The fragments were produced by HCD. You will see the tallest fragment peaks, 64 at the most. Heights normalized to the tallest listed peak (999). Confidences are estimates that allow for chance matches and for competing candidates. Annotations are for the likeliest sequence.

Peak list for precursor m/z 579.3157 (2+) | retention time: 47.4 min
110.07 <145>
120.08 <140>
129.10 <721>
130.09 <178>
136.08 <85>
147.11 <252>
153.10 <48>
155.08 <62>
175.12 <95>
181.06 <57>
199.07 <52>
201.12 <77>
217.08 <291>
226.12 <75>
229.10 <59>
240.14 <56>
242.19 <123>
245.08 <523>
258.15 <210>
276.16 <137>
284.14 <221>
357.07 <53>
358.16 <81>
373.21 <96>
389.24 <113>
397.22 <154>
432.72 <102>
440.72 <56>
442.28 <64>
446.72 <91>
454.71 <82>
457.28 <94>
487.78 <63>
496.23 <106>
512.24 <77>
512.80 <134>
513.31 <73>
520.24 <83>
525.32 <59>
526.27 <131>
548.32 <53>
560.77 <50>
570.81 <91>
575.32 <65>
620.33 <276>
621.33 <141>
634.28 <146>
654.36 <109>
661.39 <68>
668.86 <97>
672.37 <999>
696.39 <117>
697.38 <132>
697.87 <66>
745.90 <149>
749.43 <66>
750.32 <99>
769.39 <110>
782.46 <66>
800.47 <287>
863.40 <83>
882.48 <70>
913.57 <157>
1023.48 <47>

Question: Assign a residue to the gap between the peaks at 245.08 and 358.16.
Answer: The gap equals 113.08 and corresponds to leucine or isoleucine (L/I), which has a residue mass of 113.08.

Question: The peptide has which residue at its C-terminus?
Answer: Lysine, written K.

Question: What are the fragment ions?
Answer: y1-H2O = 129.10; y1-NH3 = 130.09; y1 = 147.11; a2 = 217.08; int LK = 242.19; b2 = 245.08; y2-H2O = 258.15; y2 = 276.16; int PW = 284.14; b3 = 358.16; y3 = 389.24; int PWI = 397.22; y7^2 = 457.28; y8-H2O^2 = 512.80; int LKPW = 525.32; int PWIE = 526.27; prec-NH3^2 = 570.81; y4 = 575.32; y5-H2O = 654.36; y5 = 672.37; b6 = 769.39; y6-H2O = 782.46; y6 = 800.47; b7 = 882.48; y7 = 913.57

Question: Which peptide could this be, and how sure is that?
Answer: DELKPWIEK, 99%